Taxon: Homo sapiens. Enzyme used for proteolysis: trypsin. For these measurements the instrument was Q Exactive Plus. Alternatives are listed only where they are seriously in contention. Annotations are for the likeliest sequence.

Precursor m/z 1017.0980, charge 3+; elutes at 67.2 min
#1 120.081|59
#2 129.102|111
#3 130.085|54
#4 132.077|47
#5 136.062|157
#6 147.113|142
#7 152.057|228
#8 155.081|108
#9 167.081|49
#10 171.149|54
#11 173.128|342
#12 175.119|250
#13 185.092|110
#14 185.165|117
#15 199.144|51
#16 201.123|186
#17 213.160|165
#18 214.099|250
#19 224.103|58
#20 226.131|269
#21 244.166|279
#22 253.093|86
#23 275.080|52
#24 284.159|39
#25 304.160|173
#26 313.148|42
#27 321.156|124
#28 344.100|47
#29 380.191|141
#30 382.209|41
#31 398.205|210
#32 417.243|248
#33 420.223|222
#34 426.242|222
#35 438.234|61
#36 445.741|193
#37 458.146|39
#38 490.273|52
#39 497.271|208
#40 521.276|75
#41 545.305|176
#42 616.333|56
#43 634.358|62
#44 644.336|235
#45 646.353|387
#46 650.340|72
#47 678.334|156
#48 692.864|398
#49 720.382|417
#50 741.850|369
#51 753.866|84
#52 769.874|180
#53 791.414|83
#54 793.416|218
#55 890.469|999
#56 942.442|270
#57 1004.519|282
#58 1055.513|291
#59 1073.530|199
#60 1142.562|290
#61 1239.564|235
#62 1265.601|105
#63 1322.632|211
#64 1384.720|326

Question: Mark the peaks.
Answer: y7 (890.469), y5 (646.353), a2 (173.128), b9 (1055.513), y8 (1004.519), b8 (942.442), y1 (175.119), y3 (417.243), b11-98 (1239.564), y6 (793.416), y9-98 (1073.530), y7^2 (445.741), b2 (201.123), y4 (545.305), y2 (304.160), int PG (155.081), b14-98^2 (753.866), imm(F) (120.081), int NC[+57.0215] (275.080), int PGLN (382.209), b3-18 (284.159)

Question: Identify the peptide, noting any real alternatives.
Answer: SLTTEC[+57.0215]HLLDS[+79.9663]PGLNC[+57.0215]S[+79.9663]NPFTQLER, probability 0.98

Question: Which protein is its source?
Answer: Disks large-associated protein 5 (DLGAP5, Q15398), residues 796 to 820.

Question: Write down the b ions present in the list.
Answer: b2, b8 and b9.

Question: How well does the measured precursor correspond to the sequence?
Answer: Theoretical m/z 1017.0993; mass error -1.2 ppm.